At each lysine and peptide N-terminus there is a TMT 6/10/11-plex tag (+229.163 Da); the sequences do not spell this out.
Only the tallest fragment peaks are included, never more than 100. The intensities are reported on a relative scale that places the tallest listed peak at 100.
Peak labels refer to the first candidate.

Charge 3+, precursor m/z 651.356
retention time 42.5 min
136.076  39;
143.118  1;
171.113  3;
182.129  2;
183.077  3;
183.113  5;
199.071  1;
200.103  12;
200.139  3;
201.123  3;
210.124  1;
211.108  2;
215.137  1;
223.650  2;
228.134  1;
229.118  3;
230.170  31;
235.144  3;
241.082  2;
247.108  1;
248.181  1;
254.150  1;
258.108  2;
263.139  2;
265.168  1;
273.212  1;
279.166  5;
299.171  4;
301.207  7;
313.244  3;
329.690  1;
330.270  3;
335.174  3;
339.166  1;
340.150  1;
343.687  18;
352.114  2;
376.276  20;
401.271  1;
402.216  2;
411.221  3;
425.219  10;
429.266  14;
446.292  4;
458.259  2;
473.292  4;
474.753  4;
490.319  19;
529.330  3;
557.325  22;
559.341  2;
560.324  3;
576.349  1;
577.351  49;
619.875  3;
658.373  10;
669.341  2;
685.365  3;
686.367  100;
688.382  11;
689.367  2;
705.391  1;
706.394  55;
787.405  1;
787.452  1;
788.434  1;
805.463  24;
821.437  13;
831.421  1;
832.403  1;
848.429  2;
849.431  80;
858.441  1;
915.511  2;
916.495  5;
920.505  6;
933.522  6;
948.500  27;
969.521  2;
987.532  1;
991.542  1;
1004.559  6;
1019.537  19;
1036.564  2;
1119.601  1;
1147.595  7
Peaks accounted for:
- immonium Y, 136.076
- internal VA-CO, 143.118
- internal VA, 171.113
- internal AQ, 200.103
- internal QV-CO, 200.139
- internal VE-CO, 201.123
- internal VE-H2O, 211.108
- internal QV, 228.134
- internal VE, 229.118
- intact tag, 230.170
- internal YV-CO, 235.144
- internal QE, 258.108
- internal YV, 263.139
- a1, 273.212
- internal VAQ, 299.171
- b1, 301.207
- y1, 376.276
- a2, 401.271
- b2, 429.266
- y6-H2O^2, 458.259
- y2-NH3, 473.292
- y2, 490.319
- a3, 529.330
- b3, 557.325
- y3-H2O, 559.341
- y3-NH3, 560.324
- y3, 577.351
- a4, 658.373
- b4-NH3, 669.341
- b4, 686.367
- y4-H2O, 688.382
- y4-NH3, 689.367
- y4, 706.394
- y5-H2O, 787.452
- y5-NH3, 788.434
- y5, 805.463
- a5, 821.437
- b5-H2O, 831.421
- b5-NH3, 832.403
- b5, 849.431
- y6-H2O, 915.511
- y6-NH3, 916.495
- a6, 920.505
- y6, 933.522
- b6, 948.500
- y7-NH3, 987.532
- a7, 991.542
- y7, 1004.559
- b7, 1019.537
- a8, 1119.601
- b8, 1147.595
Candidate peptides:
- AQQEYVAQVESNK [99%]
Modifications: only the fixed ones
Molecular formula: C79[13C]8H140N20[15N]2O28
Theoretical neutral mass: 1951.0417 Da
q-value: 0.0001
Protein's organism: Drosophila melanogaster
Measured neutral mass: 1951.046 Da
Residues the ladder does not order: none

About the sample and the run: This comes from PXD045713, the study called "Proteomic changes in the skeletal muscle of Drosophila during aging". Derived from Drosophila melanogaster. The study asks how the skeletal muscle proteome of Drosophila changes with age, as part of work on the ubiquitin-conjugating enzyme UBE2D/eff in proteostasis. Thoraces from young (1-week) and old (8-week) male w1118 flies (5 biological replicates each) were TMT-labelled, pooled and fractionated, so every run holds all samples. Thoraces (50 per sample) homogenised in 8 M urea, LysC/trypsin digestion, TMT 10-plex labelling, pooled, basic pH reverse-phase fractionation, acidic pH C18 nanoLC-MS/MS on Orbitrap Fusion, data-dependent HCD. Sample details: run type: fraction series; strain: w1118; material: thorax (skeletal muscle), male; mixed conditions: age 1 week and 8 weeks; fraction: 6. The protein sample was treated with trypsin for digestion. MS2 spectra: HCD, acquired on Orbitrap Fusion.